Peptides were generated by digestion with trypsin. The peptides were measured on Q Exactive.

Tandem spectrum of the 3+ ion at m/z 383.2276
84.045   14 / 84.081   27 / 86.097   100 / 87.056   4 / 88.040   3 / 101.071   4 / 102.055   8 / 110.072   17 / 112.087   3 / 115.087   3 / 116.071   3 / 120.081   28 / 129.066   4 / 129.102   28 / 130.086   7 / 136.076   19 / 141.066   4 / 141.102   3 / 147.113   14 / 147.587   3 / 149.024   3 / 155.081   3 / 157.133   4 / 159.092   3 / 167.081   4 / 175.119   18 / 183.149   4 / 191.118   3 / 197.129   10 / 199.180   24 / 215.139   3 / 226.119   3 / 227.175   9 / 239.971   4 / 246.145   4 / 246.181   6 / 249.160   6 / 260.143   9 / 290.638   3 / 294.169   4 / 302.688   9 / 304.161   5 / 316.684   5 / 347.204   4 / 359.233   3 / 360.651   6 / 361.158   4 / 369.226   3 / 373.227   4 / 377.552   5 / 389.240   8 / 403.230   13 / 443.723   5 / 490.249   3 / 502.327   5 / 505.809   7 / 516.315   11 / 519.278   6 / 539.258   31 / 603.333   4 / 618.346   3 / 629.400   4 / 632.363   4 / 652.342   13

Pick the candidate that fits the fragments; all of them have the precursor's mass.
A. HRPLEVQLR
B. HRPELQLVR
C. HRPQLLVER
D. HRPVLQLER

C
The b and y ions that match come to 4 for A, 4 for B, 13 for C and 5 for D.

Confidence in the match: 0.99
Fragment ions:
ion	m/z
y1	175.119
y2	304.161
y3	403.230
y4	516.315
y5	629.400
y8++	505.809
b2	294.169
b2++	147.587
b4	519.278
b4++	260.143
b5	632.363
b5++	316.684
b6++	373.227
prec-NH3+++	377.552
imm E-H2O	84.045
imm L/I	86.097
imm Q	101.071
imm E	102.055
imm H	110.072
imm R-NH3	112.087